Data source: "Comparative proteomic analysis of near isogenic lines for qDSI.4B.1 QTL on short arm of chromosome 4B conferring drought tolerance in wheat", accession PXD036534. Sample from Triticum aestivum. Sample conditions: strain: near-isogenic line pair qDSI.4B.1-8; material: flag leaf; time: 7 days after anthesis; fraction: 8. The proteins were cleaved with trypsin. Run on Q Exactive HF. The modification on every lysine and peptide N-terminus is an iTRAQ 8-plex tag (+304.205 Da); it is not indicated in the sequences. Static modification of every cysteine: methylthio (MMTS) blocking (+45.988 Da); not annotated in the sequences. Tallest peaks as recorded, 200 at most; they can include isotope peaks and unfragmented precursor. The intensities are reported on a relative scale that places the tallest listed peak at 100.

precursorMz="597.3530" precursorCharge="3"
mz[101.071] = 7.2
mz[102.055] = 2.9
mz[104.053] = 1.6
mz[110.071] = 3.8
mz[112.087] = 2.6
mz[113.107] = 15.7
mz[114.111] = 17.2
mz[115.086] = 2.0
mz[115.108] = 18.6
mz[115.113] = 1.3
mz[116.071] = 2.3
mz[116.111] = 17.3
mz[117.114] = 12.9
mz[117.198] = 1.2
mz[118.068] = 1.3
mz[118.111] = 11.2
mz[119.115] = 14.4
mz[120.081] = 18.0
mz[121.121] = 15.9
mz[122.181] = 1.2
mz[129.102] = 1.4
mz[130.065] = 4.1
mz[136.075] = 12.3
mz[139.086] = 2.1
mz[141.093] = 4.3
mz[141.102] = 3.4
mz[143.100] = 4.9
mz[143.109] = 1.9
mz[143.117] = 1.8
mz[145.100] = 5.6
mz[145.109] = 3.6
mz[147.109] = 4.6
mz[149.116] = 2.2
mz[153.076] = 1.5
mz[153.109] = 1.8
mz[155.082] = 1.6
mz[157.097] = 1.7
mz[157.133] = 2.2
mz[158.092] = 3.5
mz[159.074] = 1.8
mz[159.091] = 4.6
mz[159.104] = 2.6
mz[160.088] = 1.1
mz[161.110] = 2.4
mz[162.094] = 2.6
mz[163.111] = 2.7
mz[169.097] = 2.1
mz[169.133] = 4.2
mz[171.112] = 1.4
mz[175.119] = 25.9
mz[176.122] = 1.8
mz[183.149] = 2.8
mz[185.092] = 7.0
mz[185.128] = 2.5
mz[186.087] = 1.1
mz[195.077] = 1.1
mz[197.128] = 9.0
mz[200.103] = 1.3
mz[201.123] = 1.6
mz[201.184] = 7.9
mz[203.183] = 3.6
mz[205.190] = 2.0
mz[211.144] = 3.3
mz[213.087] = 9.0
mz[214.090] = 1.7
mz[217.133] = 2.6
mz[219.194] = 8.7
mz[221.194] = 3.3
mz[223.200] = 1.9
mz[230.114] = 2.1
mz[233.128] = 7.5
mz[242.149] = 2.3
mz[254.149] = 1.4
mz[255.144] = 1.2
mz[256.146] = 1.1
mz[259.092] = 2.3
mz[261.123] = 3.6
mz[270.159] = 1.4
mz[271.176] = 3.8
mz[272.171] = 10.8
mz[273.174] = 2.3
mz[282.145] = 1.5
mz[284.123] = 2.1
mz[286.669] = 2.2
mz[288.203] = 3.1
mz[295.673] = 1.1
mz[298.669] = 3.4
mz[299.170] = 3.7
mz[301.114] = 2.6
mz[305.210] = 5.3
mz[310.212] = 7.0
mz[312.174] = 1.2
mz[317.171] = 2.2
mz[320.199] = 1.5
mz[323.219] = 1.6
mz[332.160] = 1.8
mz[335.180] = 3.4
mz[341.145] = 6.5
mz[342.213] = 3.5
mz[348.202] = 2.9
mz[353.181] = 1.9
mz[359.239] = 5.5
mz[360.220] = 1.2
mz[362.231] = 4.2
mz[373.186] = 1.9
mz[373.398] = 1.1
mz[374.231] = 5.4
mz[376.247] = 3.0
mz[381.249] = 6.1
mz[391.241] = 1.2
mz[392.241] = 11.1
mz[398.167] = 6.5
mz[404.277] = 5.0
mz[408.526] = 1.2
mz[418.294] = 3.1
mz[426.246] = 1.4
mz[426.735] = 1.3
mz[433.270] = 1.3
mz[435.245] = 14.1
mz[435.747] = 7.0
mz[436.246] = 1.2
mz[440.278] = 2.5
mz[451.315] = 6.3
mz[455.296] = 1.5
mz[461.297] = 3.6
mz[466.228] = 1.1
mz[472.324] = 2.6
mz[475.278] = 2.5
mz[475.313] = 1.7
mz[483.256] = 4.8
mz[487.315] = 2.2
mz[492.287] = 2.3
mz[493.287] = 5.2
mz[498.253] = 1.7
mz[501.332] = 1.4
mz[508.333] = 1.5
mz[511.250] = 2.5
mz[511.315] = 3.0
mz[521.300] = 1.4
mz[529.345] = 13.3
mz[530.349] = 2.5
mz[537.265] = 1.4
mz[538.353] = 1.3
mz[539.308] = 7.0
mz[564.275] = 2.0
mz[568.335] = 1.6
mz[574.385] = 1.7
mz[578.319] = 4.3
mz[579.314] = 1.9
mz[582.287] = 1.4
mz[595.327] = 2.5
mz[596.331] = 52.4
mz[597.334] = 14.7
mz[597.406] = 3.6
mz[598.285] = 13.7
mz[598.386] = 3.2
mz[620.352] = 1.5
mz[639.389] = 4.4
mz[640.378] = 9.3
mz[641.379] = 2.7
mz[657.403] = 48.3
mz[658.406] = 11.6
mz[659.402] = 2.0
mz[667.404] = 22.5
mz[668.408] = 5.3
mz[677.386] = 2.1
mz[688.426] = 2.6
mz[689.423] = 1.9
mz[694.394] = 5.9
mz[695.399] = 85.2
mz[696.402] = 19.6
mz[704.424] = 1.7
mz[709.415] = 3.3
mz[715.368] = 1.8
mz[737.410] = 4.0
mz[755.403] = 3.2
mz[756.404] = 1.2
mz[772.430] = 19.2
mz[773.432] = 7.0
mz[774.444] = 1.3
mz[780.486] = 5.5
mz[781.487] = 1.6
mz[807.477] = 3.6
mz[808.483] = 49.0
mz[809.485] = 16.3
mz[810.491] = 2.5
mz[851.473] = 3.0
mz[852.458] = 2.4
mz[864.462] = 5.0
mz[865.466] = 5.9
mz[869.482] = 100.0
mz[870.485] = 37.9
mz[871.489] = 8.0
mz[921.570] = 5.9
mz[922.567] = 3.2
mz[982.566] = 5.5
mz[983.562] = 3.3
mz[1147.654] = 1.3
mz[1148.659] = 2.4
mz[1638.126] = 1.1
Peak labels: {"175.119": "y1 +R", "288.203": "y2 +L", "359.239": "y3 +A", "472.324": "y4 +I", "529.345": "y5 +G", "657.403": "y6 +Q", "772.430": "y7 +D", "869.482": "y8 +P", "435.245": "y8(2+)", "982.566": "y9 +I", "392.241": "b1 +S", "539.308": "b2 +F", "695.399": "b4 +GV", "808.483": "b5 +L", "921.570": "b6 +I", "158.092": "y1-NH3", "271.176": "y2-NH3", "342.213": "y3-NH3", "455.296": "y4-NH3", "640.378": "y6-NH3", "755.403": "y7-NH3", "851.473": "y8-H2O", "852.458": "y8-NH3", "426.735": "y8-NH3(2+)", "521.300": "b2-H2O", "578.319": "b3-H2O", "677.386": "b4-H2O", "511.315": "a2", "568.335": "a3", "667.404": "a4", "780.486": "a5", "129.102": "internal GV-CO", "143.117": "internal GI-CO", "157.097": "internal GV", "157.133": "internal IA-CO", "171.112": "internal GI", "183.149": "internal IP-CO", "185.092": "internal PD-CO", "185.128": "internal IA", "186.087": "internal QG", "211.144": "internal IP", "213.087": "internal PD", "242.149": "internal GIA", "299.170": "internal QGI", "301.114": "internal DQG", "341.145": "internal PDQ", "398.167": "internal PDQG", "511.250": "internal PDQGI", "582.287": "internal PDQGIA", "101.071": "immonium Q", "112.087": "immonium R-NH3", "305.210": "whole tag", "113.107": "reporter ion", "114.111": "reporter ion", "115.108": "reporter ion", "115.113": "reporter ion", "116.111": "reporter ion", "117.114": "reporter ion", "118.111": "reporter ion", "119.115": "reporter ion", "121.121": "reporter ion", "176.122": "y1 isotope", "214.090": "internal PD isotope", "435.747": "y8(2+) isotope", "436.246": "y8(2+) 2nd isotope", "530.349": "y5 isotope", "641.379": "y6-NH3 isotope", "658.406": "y6 isotope", "668.408": "a4 isotope", "696.402": "b4 isotope", "756.404": "y7-NH3 isotope", "773.432": "y7 isotope", "781.487": "a5 isotope", "809.485": "b5 isotope", "810.491": "b5 2nd isotope", "870.485": "y8 isotope", "871.489": "y8 2nd isotope", "922.567": "b6 isotope", "983.562": "y9 isotope"}
Rank 1: SFGVLIPDQGIALR
ID confidence: 99%
Modified residues: only the fixed ones
Calculated monoisotopic mass: 1789.0405 Da
Error: -1.8 ppm
Explained intensity: 64%
Backbone bonds with an ion: 12 of 13
Observed mass: 1789.037 Da
Residues the ladder does not order: G3-V4